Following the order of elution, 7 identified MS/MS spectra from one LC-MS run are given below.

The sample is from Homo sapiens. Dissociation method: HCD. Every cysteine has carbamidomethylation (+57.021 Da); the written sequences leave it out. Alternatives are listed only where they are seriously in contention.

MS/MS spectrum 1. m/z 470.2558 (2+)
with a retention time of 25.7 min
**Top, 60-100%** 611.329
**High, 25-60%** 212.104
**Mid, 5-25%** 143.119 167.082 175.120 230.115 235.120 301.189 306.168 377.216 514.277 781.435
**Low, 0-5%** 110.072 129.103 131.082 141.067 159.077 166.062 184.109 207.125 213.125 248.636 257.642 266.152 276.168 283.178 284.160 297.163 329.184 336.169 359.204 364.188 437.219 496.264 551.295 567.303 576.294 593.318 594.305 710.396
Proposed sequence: ASAVPHTTR [0.99]
Precursor mass error: +3.9 ppm
From protein: Protein PALS1 (PALS1, Q8N3R9)
Position in protein: 508-516
Ions assigned: 611.329 (y5) | 212.104 (b3-H2O) | 235.120 (internal PH) | 230.115 (b3) | 377.216 (y3) | 301.189 (a4) | 306.168 (y5++) | 514.277 (y4) | 781.435 (y7) | 175.120 (y1) | 594.305 (y5-NH3) | 593.318 (y5-H2O) | 141.067 (b2-H2O) | 297.163 (y5-H2O++) | 710.396 (y6) | 257.642 (y4++) | 159.077 (b2) | 131.082 (a2) | 110.072 (H immonium) | 248.636 (y4-H2O++) | 329.184 (b4) | 276.168 (y2) | 359.204 (y3-H2O) | 336.169 (internal PHT) | 496.264 (y4-H2O) | 437.219 (internal PHTT) | 207.125 (internal PH-CO)

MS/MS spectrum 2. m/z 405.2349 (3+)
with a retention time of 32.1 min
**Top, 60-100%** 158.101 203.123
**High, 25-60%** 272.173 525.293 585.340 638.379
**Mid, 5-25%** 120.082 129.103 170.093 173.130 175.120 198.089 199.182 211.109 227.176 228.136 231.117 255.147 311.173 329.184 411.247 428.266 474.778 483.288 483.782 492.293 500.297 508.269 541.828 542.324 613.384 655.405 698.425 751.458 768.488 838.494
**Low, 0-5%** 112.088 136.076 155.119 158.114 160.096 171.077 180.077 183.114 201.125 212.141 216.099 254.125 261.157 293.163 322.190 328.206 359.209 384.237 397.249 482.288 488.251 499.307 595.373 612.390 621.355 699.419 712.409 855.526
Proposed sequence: MVQSIINRPR [0.99]
Precursor mass error: +5.6 ppm
From protein: Multiple PDZ domain protein (MPDZ, O75970)
Position in protein: 1238-1247
Ions assigned: 203.123 (a2) | 272.173 (y2) | 638.379 (y5-NH3) | 525.293 (y4-NH3) | 492.293 (y8++) | 199.182 (internal II-CO) | 175.120 (y1) | 542.324 (y4) | 541.828 (y9++) | 483.782 (y8-NH3++) | 173.130 (internal SI-CO) | 198.089 (internal QS-H2O) | 231.117 (b2) | 655.405 (y5) | 751.458 (y6-NH3) | 838.494 (y7-NH3) | 483.288 (y8-H2O++) | 311.173 (internal QSI-H2O) | 428.266 (y7++) | 228.136 (internal VQ) | 411.247 (y3-NH3) | 255.147 (y2-NH3) | 227.176 (internal II) | 329.184 (internal QSI) | 768.488 (y6) | 112.088 (R-NH3 immonium) | 216.099 (internal QS) | 855.526 (y7) | 384.237 (internal INR) | 328.206 (y5++) | 183.114 (internal SI-H2O) | 201.125 (internal SI)

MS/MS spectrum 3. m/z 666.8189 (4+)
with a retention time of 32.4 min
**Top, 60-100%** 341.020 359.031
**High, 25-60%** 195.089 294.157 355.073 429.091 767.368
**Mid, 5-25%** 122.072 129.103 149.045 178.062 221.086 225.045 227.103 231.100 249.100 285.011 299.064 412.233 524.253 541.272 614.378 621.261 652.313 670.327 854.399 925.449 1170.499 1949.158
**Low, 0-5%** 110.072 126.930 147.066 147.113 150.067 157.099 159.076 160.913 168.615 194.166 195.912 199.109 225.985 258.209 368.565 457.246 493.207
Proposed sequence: GHVTEESDSEVKNVDLASPEEHQK [0.90]
Precursor mass error: +5.8 ppm
From protein: Protein PALS1 (PALS1, Q8N3R9)
Position in protein: 8-31
Ions assigned: 767.368 (y6) | 195.089 (b2) | 294.157 (b3) | 854.399 (y7) | 129.103 (y1-H2O) | 1170.499 (b11) | 412.233 (y3) | 541.272 (y4) | 670.327 (y5) | 652.313 (y5-H2O) | 524.253 (b5) | 925.449 (y8) | 457.246 (internal KNVD) | 110.072 (H immonium) | 493.207 (internal PEEH) | 147.113 (y1)

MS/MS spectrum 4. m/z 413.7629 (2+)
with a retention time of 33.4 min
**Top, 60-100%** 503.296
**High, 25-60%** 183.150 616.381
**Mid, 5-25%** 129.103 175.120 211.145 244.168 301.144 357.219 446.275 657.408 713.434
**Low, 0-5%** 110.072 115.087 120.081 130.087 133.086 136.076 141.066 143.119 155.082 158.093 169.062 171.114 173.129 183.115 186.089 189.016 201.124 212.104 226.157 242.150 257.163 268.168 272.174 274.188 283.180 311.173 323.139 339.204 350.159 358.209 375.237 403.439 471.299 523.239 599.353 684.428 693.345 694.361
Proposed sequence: IPLGATVR [0.99]
Precursor mass error: +4.8 ppm
From protein: Protein PALS1 (PALS1, Q8N3R9)
Position in protein: 265-272
Ions assigned: 503.296 (y5) | 183.150 (a2) | 616.381 (y6) | 211.145 (b2) | 713.434 (y7) | 175.120 (y1) | 357.219 (y7++) | 446.275 (y4) | 143.119 (internal LG-CO) | 171.114 (internal LG) | 375.237 (y3) | 274.188 (y2) | 158.093 (y1-NH3) | 201.124 (internal TV) | 599.353 (y6-NH3) | 173.129 (internal TV-CO) | 242.150 (internal LGA) | 358.209 (y3-NH3) | 183.115 (internal TV-H2O) | 268.168 (internal PLG) | 257.163 (y2-NH3) | 339.204 (internal PLGA)

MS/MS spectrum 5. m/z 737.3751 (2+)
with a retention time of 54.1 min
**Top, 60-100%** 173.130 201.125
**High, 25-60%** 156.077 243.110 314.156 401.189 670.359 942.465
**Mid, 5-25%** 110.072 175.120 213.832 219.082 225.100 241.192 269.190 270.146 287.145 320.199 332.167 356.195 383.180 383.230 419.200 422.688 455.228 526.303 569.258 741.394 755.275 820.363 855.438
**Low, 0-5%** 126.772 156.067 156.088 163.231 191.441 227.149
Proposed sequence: SLMSISNAGSGLLSH [0.99]
Precursor mass error: +4.3 ppm
From protein: Angiomotin (AMOT, Q4VCS5)
Position in protein: 787-801
Ions assigned: 173.130 (a2) | 201.125 (b2) | 670.359 (y7) | 156.077 (y1) | 942.465 (y10) | 243.110 (y2) | 401.189 (b4-H2O) | 314.156 (b3-H2O) | 855.438 (y9) | 225.100 (y2-H2O) | 741.394 (y8) | 110.072 (H immonium) | 356.195 (y3) | 419.200 (b4) | 219.082 (internal MS) | 526.303 (y5) | 332.167 (b3)

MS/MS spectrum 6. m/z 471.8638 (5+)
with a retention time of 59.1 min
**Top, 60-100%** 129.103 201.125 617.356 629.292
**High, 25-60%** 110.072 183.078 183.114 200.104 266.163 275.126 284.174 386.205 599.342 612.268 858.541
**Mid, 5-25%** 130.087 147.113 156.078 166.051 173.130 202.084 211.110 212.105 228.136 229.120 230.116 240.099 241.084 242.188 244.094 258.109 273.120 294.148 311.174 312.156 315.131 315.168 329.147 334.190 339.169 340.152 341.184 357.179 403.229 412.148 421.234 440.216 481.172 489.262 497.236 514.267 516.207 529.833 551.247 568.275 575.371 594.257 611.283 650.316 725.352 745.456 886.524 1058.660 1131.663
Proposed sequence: ISNAQDLAQEVQTVLKPVHHK [0.99]
Precursor mass error: +5.1 ppm
From protein: Protein PALS1 (PALS1, Q8N3R9)
Position in protein: 183-203
Ions assigned: 617.356 (y5) | 129.103 (y1-H2O) | 629.292 (b6) | 201.125 (b2) | 386.205 (b4) | 266.163 (y2-H2O) | 110.072 (H immonium) | 200.104 (internal AQ) | 183.114 (b2-H2O) | 612.268 (b6-NH3) | 858.541 (y7) | 275.126 (internal HH) | 284.174 (y2) | 745.456 (y6) | 421.234 (y3) | 334.190 (internal PVH) | 173.130 (a2) | 273.120 (internal SNA) | 212.105 (internal QT-H2O) | 240.099 (internal QE-H2O) | 357.179 (internal QDL) | 242.188 (internal LK) | 202.084 (internal SN) | 725.352 (b7-NH3) | 229.120 (internal DL) | 228.136 (internal VQ) | 315.168 (b3) | 244.094 (internal QD) | 611.283 (b6-H2O) | 258.109 (internal QE) | 130.087 (y1-NH3) | 1058.660 (y9) | 147.113 (y1) | 230.116 (internal QT) | 514.267 (b5) | 329.147 (internal AQE) | 315.131 (internal AQD) | 497.236 (b5-NH3) | 529.833 (y9++)

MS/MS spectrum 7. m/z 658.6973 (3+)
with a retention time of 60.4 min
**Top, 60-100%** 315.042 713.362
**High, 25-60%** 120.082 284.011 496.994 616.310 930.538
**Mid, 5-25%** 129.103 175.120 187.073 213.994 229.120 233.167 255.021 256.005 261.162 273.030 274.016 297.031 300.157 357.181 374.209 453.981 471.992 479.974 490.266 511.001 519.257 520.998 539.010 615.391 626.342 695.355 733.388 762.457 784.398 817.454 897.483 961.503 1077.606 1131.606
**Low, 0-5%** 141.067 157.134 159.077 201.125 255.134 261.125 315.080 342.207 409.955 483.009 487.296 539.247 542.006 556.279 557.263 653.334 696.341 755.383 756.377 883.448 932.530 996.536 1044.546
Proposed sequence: SDLKPYIIFIAPPSQER [0.99]
Precursor mass error: +4.0 ppm
From protein: Protein PALS1 (PALS1, Q8N3R9)
Position in protein: 588-604
Ions assigned: 713.362 (y6) | 120.082 (F immonium) | 616.310 (y5) | 930.538 (b8) | 817.454 (b7) | 175.120 (y1) | 784.398 (y7) | 1077.606 (b9) | 357.181 (y6++) | 229.120 (internal DL) | 233.167 (internal IF-CO) | 374.209 (internal PYI) | 519.257 (y4) | 261.162 (internal IF) | 897.483 (y8) | 695.355 (y6-H2O) | 696.341 (y6-NH3) | 201.125 (internal DL-CO) | 261.125 (internal PY) | 539.247 (internal PPSQE) | 487.296 (internal PYII) | 1044.546 (y9)